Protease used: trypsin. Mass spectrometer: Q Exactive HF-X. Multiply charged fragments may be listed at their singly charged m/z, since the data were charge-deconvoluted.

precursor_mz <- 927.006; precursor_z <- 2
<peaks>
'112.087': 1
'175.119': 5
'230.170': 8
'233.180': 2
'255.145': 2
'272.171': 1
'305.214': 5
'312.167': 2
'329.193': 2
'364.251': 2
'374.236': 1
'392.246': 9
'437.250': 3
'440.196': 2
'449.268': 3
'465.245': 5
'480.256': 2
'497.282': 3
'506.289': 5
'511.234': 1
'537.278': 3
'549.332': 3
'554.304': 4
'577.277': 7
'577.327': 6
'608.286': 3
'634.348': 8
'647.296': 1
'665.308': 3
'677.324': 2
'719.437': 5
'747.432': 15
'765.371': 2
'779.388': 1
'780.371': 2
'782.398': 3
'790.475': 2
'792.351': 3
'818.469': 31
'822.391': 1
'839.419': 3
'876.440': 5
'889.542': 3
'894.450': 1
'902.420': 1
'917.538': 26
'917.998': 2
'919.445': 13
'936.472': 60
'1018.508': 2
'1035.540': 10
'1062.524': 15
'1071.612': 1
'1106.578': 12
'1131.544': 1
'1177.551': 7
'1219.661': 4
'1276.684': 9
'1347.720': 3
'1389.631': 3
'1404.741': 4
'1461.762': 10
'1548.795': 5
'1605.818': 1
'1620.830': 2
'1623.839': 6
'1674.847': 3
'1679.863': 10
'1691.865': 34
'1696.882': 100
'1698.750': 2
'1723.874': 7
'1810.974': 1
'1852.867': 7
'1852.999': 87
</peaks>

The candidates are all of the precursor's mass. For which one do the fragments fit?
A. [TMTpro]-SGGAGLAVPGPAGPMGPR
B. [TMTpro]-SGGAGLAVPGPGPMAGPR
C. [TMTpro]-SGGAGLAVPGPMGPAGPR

Choice C ([TMTpro]-SGGAGLAVPGPMGPAGPR). b and y ions matched: 22 for A, 22 for B and 24 for C.

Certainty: 0.99
Marked peaks:
mz,ion
175.12,y1
272.17,y2
329.19,y3
497.28,y5
554.30,y6
782.40,y8
839.42,y9
936.47,y10
1035.54,y11
1106.58,y12
1219.66,y13
1276.68,y14
1347.72,y15
1404.74,y16
1461.76,y17
392.25,b1
449.27,b2
506.29,b3
577.33,b4
634.35,b5
747.43,b6
818.47,b7
917.54,b8
1071.61,b10
255.15,y2-17
312.17,y3-17
480.26,y5-17
537.28,y6-17
765.37,y8-17
822.39,y9-17
919.45,y10-17
1018.51,y11-17
364.25,a1
549.33,a4
719.44,a6
790.48,a7
889.54,a8
918.00,prec-18^2
1853.00,prec
440.20,int(PGPMG)
511.23,int(PMGPAG)
112.09,immonium R-17
305.21,tag ion